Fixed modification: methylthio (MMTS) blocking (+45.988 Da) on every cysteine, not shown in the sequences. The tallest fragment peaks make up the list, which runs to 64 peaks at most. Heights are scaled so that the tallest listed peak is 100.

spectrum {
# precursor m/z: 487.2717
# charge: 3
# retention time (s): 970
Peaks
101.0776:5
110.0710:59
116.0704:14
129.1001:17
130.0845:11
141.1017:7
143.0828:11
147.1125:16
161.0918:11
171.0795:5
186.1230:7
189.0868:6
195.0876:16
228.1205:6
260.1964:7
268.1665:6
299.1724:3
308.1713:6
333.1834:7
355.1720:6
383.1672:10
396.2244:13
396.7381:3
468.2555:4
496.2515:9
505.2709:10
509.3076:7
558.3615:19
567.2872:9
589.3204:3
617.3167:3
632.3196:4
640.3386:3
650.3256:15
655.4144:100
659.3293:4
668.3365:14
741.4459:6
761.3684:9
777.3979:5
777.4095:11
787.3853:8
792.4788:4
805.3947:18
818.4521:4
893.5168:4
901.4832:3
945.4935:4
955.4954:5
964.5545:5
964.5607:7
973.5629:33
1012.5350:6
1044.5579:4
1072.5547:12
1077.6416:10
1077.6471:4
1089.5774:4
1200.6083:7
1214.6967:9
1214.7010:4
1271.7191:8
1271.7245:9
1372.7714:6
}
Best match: STGHLATHPAVQLK (confident, 99%)
Formula: C64H106N20O19
Mass error: -0.7 ppm
Share of listed intensity explained: 67%
Protein: Vitellogenin-like (AOXY_G13922, A0AAD8G1Q3)
Measured neutral mass: 1458.793 Da
Specificity: one end was not made by the enzyme
Labelled peaks:
  655.4144 y6+
  110.0710 immonium H
  558.3615 y5+
  805.3947 b8+
  147.1125 y1+
  195.0876 int GH
  650.3256 b7-H2O+
  668.3365 b7+
  396.2244 int PAVQ
  1072.5547 b11+
  161.0918 a2+
  130.0845 y1-NH3+
  1077.6416 y10+
  383.1672 b4+
  496.2515 b5+
  567.2872 b6+
  1271.7245 y12+
  787.3853 b8-H2O+
  260.1964 y2+
  509.3076 int PAVQL
  1200.6083 b12+
  308.1713 int GHL
  355.1720 a4+
  1372.7714 y13+
  189.0868 b2+
  268.1665 int PAV
  777.3979 a8+
  964.5545 y9+
  893.5168 y8+
  468.2555 a5+
  792.4788 y7+
  1214.7010 y11+
  1044.5579 a11+
  299.1724 int AVQ
  396.7381 y7++
  640.3386 a7+

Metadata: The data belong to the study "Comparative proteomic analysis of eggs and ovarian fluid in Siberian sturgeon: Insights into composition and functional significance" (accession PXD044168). The biological material was derived from Acipenser baerii. The digesting enzyme was trypsin. Data acquired on Orbitrap Exploris 480.